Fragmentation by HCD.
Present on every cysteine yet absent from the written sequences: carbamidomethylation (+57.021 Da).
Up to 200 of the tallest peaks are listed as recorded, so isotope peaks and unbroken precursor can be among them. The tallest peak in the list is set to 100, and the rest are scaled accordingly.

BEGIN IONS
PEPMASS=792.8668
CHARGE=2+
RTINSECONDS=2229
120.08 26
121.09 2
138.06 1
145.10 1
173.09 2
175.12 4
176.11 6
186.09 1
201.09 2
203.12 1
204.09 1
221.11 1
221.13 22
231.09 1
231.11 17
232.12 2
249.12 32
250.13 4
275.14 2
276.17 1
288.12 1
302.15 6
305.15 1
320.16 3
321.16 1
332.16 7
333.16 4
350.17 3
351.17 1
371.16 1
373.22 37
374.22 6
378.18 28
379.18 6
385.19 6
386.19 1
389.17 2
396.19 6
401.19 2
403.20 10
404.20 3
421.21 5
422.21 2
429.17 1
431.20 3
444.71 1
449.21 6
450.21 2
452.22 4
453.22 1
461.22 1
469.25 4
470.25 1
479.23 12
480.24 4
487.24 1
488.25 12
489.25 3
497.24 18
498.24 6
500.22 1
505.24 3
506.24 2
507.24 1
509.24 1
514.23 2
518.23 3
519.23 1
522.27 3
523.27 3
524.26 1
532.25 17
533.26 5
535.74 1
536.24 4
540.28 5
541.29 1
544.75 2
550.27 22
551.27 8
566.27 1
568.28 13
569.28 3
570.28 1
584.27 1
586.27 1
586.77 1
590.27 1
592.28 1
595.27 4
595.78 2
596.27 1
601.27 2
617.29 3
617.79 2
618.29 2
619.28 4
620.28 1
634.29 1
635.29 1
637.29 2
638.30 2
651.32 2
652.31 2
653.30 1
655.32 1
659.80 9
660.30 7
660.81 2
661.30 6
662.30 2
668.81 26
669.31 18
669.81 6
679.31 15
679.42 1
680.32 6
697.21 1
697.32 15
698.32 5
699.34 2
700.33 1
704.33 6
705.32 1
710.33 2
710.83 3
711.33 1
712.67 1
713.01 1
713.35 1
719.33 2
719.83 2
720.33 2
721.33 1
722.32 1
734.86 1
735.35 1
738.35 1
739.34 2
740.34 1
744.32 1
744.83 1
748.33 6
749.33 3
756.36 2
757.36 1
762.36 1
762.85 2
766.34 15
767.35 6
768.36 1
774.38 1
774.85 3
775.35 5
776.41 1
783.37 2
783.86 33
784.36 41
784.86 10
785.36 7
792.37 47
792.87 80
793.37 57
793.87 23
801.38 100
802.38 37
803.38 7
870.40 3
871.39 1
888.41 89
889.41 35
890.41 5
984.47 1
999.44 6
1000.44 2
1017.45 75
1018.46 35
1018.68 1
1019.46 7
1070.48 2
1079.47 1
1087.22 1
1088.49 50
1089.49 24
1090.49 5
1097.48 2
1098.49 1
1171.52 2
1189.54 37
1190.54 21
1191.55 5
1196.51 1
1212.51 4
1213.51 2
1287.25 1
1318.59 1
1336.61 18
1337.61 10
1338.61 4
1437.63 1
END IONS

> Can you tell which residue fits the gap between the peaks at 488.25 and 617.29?
It works out to 129.04, which fits glutamate (E) (residue mass 129.04).

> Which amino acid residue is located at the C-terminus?
Arginine, i.e. R.

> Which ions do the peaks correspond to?
801.38 y7, 888.41 y8, 792.87 prec(2+), 1017.45 y9, 793.37 prec(2+) iso1, 1088.49 y10, 784.36 b7, 802.38 y7 iso1, 373.22 y3, 1189.54 y11, 1018.46 y9 iso1, 889.41 y8 iso1, 783.86 prec-18(2+), 249.12 b2, 378.18 b3-18, 120.08 imm F, 668.81 y12(2+), 1089.49 y10 iso1, 793.87 prec(2+) iso2, 550.27 b5-18, 221.13 a2, 1190.54 y11 iso1, 669.31 y12(2+) iso1, 1336.61 y12, 497.24 b4, 231.11 b2-18, 679.31 b6-18, 766.34 b7-18, 697.32 b6, 568.28 b5, 488.25 y4, 479.23 b4-18, 1337.61 y12 iso1, 659.80 y12-18(2+), 551.27 b5-18 iso1, 1019.46 y9 iso2, 332.16 internal TFT-18, 660.30 y12-18(2+) iso1, 785.36 b7 iso1, 803.38 y7 iso2, 449.21 internal FTAE, 680.32 b6-18 iso1, 302.15 internal FTA-18, 396.19 b3, 374.22 y3 iso1, 379.18 b3-18 iso1, 767.35 b7-18 iso1, 498.24 b4 iso1, 704.33 y6, 999.44 y9-18, 669.81 y12(2+) iso2, 890.41 y8 iso2, 540.28 a5, 698.32 b6 iso1, 421.21 internal TFTA, 1090.49 y10 iso2, 1191.55 y11 iso2, 175.12 y1, 595.27 y11(2+), 250.13 b2 iso1, 1338.61 y12 iso2, 536.24 y10-17(2+), 480.24 b4-18 iso1, 469.25 a4, 1212.51 b11, 320.16 internal FTA, 569.28 b5 iso1, 350.17 internal TFT, 617.29 y5, 710.83 y13-18(2+) iso1, 870.40 y8-18, 489.25 y4 iso1, 1171.52 y11-18, 232.12 b2-18 iso1, 660.81 y12-18(2+) iso2, 756.36 a7, 173.09 internal TA, 389.17 internal TAES, 595.78 y11(2+) iso1, 1097.48 b10, 1000.44 y9-18 iso1, 719.83 y13(2+) iso1, 720.33 y13(2+) iso2, 1213.51 b11 iso1, 544.75 y10(2+), 710.33 y13-18(2+), 121.09 imm F iso1, 1070.48 y10-18, 719.33 y13(2+), 201.09 internal AE, 783.37 y7-18, 401.19 y7(2+), 618.29 y5 iso1, 450.21 internal FTAE iso1, 422.21 internal TFTA iso1, 470.25 a4 iso1, 1079.47 b10-18, 596.27 y11(2+) iso2, 535.74 y10-18(2+), 541.29 a5 iso1, 1098.49 b10 iso1, 288.12 internal AES, 145.10 internal TA-28, 871.39 y8-17, 1318.59 y12-18, 276.17 y2, 429.17 internal PSED, 711.33 y13-18(2+) iso2, 444.71 y8(2+), 570.28 b5 iso2

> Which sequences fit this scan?
FTFTAESPSEDPTR [confident, 99%]

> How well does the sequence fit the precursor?
The m/z calculates to 792.8625, so the error is +5.5 ppm.

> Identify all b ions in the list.
b2, b3, b4, b5, b6, b7, b10 and b11.

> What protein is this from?
Coagulation factor XI (F11, P03951), residues 59 to 72.

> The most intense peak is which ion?
That's y7 at m/z 801.38, in other words the last 7 residues (PSEDPTR), charge 1+.